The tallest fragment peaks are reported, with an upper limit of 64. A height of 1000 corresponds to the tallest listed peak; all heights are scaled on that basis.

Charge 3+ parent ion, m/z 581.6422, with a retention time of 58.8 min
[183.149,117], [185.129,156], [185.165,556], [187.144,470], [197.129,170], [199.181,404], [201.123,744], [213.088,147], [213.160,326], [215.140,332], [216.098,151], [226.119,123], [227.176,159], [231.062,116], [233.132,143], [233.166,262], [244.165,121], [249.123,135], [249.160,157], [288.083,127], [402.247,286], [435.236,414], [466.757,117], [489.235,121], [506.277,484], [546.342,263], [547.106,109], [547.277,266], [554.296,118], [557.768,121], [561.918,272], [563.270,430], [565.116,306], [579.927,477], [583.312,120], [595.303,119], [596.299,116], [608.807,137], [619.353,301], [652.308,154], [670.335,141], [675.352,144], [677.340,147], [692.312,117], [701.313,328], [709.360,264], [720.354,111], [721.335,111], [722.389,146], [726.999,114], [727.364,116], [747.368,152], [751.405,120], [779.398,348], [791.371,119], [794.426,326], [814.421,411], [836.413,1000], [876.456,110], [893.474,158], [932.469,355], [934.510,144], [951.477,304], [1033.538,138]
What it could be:
  RLYIM[+15.9949]TLGC[+57.0215]LAPYR [99%]
Modifications: oxidation on M5 and carbamidomethylation on C9; Elemental formula: C78H127N21O20S2; Calculated mass: 1741.9008 Da; Precursor error: +2.3 ppm; Explained intensity: 23%; Source protein: N-alpha-acetyltransferase 50 (NAA50, Q9GZZ1); Position in protein: 71-84; Measured neutral mass: 1741.905 Da; Order not fixed by the main ion series: R1-I4, M5-T6, P12-R14
Matched peaks: 435.236 y3; 506.277 y4; 546.342 b4; 619.353 y5; 779.398 y6; 794.426 b6; 836.413 y7; 932.469 y8-NH3

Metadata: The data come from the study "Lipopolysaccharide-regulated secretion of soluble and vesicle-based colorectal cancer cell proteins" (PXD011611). The sample was sourced from Homo sapiens. Experimental condition: health: colorectal cancer. Proteolysis: trypsin. Spectra were acquired by HCD fragmentation; the instrument was Q Exactive.